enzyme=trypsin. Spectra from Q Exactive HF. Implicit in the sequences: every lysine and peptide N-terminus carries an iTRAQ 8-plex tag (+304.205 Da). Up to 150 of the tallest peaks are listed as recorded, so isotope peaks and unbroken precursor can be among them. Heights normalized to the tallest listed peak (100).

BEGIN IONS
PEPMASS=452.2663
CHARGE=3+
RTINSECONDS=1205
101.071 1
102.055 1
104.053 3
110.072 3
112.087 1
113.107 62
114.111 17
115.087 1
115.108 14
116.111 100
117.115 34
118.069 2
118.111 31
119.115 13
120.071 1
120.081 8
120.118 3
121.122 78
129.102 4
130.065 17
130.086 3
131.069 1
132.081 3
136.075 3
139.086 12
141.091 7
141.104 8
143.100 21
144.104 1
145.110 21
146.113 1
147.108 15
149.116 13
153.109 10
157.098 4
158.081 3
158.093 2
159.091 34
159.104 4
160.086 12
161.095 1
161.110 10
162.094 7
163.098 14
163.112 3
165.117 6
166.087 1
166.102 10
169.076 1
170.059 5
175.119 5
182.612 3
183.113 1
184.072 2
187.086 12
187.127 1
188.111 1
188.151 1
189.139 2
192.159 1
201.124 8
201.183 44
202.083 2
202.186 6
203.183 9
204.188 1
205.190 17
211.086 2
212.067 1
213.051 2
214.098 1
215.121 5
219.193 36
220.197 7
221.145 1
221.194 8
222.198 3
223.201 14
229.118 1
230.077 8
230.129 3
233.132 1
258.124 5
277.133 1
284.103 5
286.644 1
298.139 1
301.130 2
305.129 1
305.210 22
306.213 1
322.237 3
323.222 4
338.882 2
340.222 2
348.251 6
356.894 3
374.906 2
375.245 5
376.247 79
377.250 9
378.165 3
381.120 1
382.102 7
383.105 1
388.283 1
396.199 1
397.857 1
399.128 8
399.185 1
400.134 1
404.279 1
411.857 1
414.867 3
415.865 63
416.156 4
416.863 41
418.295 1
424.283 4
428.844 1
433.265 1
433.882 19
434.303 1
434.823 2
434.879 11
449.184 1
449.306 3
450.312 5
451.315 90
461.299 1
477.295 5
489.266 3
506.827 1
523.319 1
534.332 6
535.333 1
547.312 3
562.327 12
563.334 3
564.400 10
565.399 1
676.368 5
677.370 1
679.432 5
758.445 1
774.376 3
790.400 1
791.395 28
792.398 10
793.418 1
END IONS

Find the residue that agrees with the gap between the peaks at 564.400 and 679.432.
The observed gap, 115.032, agrees with the residue mass of aspartate (D), 115.027.

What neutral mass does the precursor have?
That works out to 1353.777 Da: (m/z − 1.00728) × 3.

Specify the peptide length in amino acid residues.
7 residues long.

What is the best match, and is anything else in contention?
AGNEDLK (prob. 85%) / another sequence or form (prob. 15%)

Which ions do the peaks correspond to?
564.40 = y2, 679.43 = y3, 340.22 = y3^2, 376.25 = b1, 433.27 = b2, 547.31 = b3, 676.37 = b4, 791.40 = b5, 774.38 = b5-NH3, 348.25 = a1, 102.06 = Imm-E, 113.11 = tag reporter, 114.11 = tag reporter, 115.11 = tag reporter, 116.11 = tag reporter, 117.12 = tag reporter, 118.11 = tag reporter, 119.12 = tag reporter, 120.12 = tag reporter, 121.12 = tag reporter, 377.25 = b1 M+1, 565.40 = y2 M+1, 677.37 = b4 M+1, 792.40 = b5 M+1

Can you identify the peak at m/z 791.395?
The peak at m/z 791.395 is the ion b5, which here means the first 5 residues (AGNED), charge 1+.